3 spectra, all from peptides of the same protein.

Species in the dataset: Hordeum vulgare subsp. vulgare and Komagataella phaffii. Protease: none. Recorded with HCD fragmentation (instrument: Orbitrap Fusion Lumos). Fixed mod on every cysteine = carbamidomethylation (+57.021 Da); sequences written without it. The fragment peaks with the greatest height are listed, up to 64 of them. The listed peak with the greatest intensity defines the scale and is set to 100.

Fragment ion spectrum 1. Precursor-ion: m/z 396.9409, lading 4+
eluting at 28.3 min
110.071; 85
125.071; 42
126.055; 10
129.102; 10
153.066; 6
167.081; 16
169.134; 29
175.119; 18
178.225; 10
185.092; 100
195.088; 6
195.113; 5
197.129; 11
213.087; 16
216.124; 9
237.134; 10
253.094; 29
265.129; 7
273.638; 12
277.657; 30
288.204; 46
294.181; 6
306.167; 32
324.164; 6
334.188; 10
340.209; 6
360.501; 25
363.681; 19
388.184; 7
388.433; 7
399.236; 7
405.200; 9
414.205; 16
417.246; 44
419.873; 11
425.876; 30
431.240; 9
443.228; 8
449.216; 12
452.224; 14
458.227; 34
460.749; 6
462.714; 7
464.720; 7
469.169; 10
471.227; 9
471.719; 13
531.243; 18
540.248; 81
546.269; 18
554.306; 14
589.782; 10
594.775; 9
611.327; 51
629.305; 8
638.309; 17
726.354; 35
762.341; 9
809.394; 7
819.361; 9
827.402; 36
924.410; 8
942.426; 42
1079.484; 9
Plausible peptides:
- DPPPVHDTDGHELR (99%)
Ions assigned: Imm-H at 110.071, int. PV-CO at 169.134, y1 at 175.119, a2 at 185.092, int. GH at 195.088, int. PP at 195.113, int. PV at 197.129, b2 at 213.087, int. VH at 237.134, int. HD at 253.094, y4^2+ at 277.657, y2 at 288.204, int. PPV at 294.181, y5^2+ at 306.167, int. PVH at 334.188, y9^3+ at 360.501, y6^2+ at 363.681, y3-H2O at 399.236, y7-H2O^2+ at 405.200, y7^2+ at 414.205, y3 at 417.246, y11^3+ at 425.876, int. PPVH at 431.240, int. PVHD at 449.216, y12^3+ at 458.227, y8-H2O^2+ at 462.714, int. HDTD at 469.169, y8^2+ at 471.719, y9-H2O^2+ at 531.243, y9^2+ at 540.248, int. PPVHD at 546.269, y4 at 554.306, y10^2+ at 589.782, y5 at 611.327, y11-H2O^2+ at 629.305, y11^2+ at 638.309, y6 at 726.354, y7-H2O at 809.394, y7 at 827.402, y8 at 942.426, y9 at 1079.484

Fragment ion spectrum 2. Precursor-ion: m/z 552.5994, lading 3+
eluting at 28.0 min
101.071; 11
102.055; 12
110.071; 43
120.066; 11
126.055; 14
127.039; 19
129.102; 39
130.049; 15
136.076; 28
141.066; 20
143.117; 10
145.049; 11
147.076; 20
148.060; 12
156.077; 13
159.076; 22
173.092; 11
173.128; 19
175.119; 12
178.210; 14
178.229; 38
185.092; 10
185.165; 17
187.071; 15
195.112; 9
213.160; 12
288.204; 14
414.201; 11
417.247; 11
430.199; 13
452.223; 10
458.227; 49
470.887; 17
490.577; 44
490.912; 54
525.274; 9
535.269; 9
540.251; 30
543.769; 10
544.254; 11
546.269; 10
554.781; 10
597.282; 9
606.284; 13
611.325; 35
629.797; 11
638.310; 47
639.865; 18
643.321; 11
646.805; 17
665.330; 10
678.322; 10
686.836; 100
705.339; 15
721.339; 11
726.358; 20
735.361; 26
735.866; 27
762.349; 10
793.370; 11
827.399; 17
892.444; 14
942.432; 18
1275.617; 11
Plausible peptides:
- ADPPPVHDTDGHELR (99%)
Ions assigned: Imm-E at 102.055, Imm-H at 110.071, a2 at 159.076, y1 at 175.119, b2 at 187.071, y2 at 288.204, y7^2+ at 414.201, y3 at 417.247, y12^3+ at 458.227, y13^3+ at 490.577, y13^3+ isotope at 490.912, y9^2+ at 540.251, int. PPVHD at 546.269, y5 at 611.325, y11-NH3^2+ at 629.797, y11^2+ at 638.310, int. PPPVHD at 643.321, y12-NH3^2+ at 678.322, y12^2+ at 686.836, y6 at 726.358, y13^2+ at 735.361, y13^2+ isotope at 735.866, y7 at 827.399, y8 at 942.432, y11 at 1275.617

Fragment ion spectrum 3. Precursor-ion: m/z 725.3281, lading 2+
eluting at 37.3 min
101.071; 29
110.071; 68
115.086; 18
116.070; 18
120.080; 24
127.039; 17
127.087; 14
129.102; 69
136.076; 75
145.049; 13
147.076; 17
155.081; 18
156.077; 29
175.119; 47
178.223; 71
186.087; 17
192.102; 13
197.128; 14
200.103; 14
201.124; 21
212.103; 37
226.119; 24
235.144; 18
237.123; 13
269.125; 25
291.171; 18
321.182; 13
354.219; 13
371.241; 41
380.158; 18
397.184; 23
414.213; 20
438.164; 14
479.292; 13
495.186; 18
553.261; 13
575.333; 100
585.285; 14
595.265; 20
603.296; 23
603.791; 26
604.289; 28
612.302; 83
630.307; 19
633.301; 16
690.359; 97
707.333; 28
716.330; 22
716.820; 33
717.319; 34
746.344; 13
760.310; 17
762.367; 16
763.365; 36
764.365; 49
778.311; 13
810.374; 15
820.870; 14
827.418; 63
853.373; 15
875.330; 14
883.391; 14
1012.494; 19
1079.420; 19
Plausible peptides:
- (pyro)-QDPNGQHDGFPVR (99%)
Ions assigned: Imm-Q at 101.071, Imm-H at 110.071, Imm-F at 120.080, y1 at 175.119, int. GQ at 186.087, int. PV at 197.128, int. PN at 212.103, int. PNG at 269.125, y3-NH3 at 354.219, y3 at 371.241, int. PNGQ at 397.184, y7^2+ at 414.213, b4 at 438.164, b5 at 495.186, y5 at 575.333, y11-H2O^2+ at 603.296, y11-NH3^2+ at 603.791, y11-NH3^2+ isotope at 604.289, y11^2+ at 612.302, y6 at 690.359, parent-H2O^2+ at 716.330, parent-NH3^2+ at 716.820, parent-NH3^2+ isotope at 717.319, b7 at 760.310, y7 at 827.418, b8 at 875.330, y9 at 1012.494, b10 at 1079.420

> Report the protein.
Predicted protein (LOC123430560, F2E8J4, Hordeum vulgare).

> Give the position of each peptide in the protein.
ADPPPVHDTDGHELR (24-38), DPPPVHDTDGHELR (25-38), QDPNGQHDGFPVR (72-84).

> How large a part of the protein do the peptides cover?
Together they cover 28 out of 204 residues (14%).